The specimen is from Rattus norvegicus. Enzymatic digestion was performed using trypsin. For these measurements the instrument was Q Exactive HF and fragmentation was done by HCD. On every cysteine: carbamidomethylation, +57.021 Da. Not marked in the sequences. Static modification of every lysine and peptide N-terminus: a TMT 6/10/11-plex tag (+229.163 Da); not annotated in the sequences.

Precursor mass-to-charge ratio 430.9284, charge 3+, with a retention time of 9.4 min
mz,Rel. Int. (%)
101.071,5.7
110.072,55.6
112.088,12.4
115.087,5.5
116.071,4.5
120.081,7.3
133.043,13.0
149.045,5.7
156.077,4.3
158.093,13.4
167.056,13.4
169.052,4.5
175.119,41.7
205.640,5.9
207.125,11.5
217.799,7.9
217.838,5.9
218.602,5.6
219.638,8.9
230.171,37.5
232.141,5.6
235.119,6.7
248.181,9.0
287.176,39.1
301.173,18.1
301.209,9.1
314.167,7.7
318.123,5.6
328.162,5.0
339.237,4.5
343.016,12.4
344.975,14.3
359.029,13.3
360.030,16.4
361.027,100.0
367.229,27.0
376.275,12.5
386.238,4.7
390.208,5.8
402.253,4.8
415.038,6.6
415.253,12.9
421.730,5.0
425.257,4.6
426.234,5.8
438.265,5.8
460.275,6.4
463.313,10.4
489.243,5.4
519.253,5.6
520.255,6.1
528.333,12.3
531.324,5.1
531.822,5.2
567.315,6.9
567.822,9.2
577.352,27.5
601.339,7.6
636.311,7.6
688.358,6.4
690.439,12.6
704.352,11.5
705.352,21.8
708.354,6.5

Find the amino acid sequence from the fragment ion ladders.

Precursor m/z 430.9284 at 3+ works out to 1289.763 Da neutral mass.

y ladder, starting at 19.018 for water plus a proton, read from the C-terminus:
y1 376.275: +357.257 = K(+229.16)
y2 463.313: +87.038 = S
y3 577.352: +114.039 = N
y4 690.439: +113.087 = L/I
Delta mass, final y ion to intact peptide (MH+): 600.33 = a stretch that the mass alone does not identify

Start at 1.007 (a proton) and follow the b series from the N-terminus:
b1 367.229: +366.222 = H with the terminal +229.16
b3 601.339: +234.110 = a gap that fits A + Y, or F + S, or H + P (order open)

Partial sequence: H[234.110 Da]LNSK. Each L may be isoleucine.

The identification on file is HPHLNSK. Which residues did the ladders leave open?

- PH: calculated 234.112, observed 234.110
Calculated mass 1289.761 Da; observed 1289.763 Da.

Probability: 0.99
Assigned peaks: 110.072: immonium H | 230.171: cleaved tag | 301.173: b3++ | 339.237: a1 | 367.229: b1 | 376.275: y1 | 425.257: prec-NH3+++ | 463.313: y2 | 577.352: y3 | 601.339: b3 | 690.439: y4